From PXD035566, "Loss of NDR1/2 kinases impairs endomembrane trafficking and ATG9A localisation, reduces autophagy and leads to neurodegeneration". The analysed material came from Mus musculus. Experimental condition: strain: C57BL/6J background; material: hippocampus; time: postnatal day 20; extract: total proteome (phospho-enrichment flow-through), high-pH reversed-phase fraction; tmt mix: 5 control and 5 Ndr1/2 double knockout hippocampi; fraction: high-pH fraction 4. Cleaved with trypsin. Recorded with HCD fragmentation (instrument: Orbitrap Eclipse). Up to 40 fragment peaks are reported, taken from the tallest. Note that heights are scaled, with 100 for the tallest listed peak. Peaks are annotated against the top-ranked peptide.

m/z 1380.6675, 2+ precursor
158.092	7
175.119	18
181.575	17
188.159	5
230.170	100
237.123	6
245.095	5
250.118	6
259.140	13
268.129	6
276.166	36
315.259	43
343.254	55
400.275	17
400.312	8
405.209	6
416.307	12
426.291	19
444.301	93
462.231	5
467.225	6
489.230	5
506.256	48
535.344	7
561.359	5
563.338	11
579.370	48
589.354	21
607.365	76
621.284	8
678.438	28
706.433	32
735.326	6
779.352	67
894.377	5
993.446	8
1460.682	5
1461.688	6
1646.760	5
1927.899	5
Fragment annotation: y1 (175.119), y2 (276.166), y3 (405.209), y4 (506.256), y5 (621.284), y7 (779.352), y8 (894.377), y9 (993.446), b1 (343.254), b2 (444.301), b3 (607.365), b4 (706.433), y1-NH3 (158.092), y2-NH3 (259.140), y4-NH3 (489.230), y14-CH4SO (1460.682), b2-H2O (426.291), b3-H2O (589.354), a1 (315.259), a2 (416.307), a3 (579.370), a4 (678.438), int(PM[+15.9949]) (245.095), whole tag (230.170), y14-CH4SO iso1 (1461.688)
Peptide call: [+229.1629]-ITYVPM[+15.9949]TGGAPSM[+15.9949]VTVDGTDTETR
How sure: 99%
Modified residues: a TMT 6/10/11-plex tag on the N-terminus, oxidation on M6 and oxidation on M13; Formula: C113[13C]4H191N28[15N]O43S2; Precursor error: +0.3 ppm; Share of listed intensity explained: 87%; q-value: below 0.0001; Protein match: Tenascin (Tnc, Q80YX1); Position in protein: 1651-1674; Organism: Mus musculus; Measured neutral mass: 2759.320 Da